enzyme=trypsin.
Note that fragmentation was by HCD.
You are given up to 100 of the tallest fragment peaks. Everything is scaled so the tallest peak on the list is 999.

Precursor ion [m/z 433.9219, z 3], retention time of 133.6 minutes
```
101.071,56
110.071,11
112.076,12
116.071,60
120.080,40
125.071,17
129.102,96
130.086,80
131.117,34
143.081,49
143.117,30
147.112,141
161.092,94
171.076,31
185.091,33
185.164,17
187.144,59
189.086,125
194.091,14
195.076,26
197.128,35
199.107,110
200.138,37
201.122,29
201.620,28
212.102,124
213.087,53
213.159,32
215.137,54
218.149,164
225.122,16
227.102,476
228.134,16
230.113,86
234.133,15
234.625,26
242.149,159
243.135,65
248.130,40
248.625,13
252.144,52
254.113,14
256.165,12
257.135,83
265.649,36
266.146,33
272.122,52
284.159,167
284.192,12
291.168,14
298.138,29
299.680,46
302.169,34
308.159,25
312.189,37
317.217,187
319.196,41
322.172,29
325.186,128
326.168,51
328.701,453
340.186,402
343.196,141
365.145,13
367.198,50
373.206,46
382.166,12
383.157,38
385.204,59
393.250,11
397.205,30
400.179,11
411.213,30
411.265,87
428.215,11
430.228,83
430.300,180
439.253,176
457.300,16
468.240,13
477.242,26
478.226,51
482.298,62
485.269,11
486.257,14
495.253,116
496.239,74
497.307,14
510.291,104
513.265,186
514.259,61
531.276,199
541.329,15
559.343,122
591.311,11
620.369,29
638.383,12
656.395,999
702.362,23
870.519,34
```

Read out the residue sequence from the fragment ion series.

The neutral mass of the precursor (m/z 433.9219, 3+) is 1298.744 Da.

With water plus a proton (19.018) as the starting point, the y ladder from the C-terminus reads:
y1 147.112: +128.094 = K
y2 218.149: +71.037 = A
y3 317.217: +99.068 = V
y4 430.300: +113.083 = L/I
y5 559.343: +129.043 = E
y6 656.395: +97.052 = P
y8 870.519: +214.124 = maybe L/I + T; order not shown
From the final y ion to the full peptide (MH+): 429.23 = a stretch that the mass alone does not identify

In the b series, reading runs from the N-terminus and begins at a proton (1.007):
b2 189.086: +188.079 = maybe G + M, or S + T; order not shown
b3 302.169: +113.083 = L/I
b4 430.228: +128.059 = Q
b5 531.276: +101.048 = T

Given the precursor mass, the b ion at 531.276 and the y ion at 656.395 break bonds that are 113.09 apart: L/I

Together the steps give (188.079 Da)LQTLPELVAK, with each open stretch written as its mass. Each L may be isoleucine.

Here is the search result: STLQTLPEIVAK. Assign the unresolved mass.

The gap of 188.079 is ST, calculated 188.080.
Peptide mass: 1298.745 Da (calculated).

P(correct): 99%
What each peak is: 101.071 [immonium Q] | 129.102 [y1-18] | 130.086 [y1-17] | 147.112 [y1] | 161.092 [a2] | 171.076 [b2-18] | 185.164 [internal-IV-28] | 187.144 [internal-TL-28] | 189.086 [b2] | 197.128 [internal-TL-18] | 199.107 [internal-PE-28] | 200.138 [y2-18] | 201.122 [y2-17] | 212.102 [internal-QT-18] | 213.159 [internal-IV] | 215.137 [internal-TL] | 218.149 [y2] | 225.122 [internal-EI-18] | 227.102 [internal-PE] | 230.113 [internal-QT] | 242.149 [internal-LQ] | 243.135 [internal-EI] | 284.159 [b3-18] | 302.169 [b3] | 312.189 [internal-TLP] | 317.217 [y3] | 325.186 [internal-TLQ-18] | 328.701 [y6(2+)] | 340.186 [internal-LPE] | 343.196 [internal-TLQ] | 430.228 [b4] | 430.300 [y4] | 439.253 [internal-PEIV] | 510.291 [internal-PEIVA] | 513.265 [b5-18] | 531.276 [b5] | 541.329 [y5-18] | 559.343 [y5] | 638.383 [y6-18] | 656.395 [y6] | 870.519 [y8]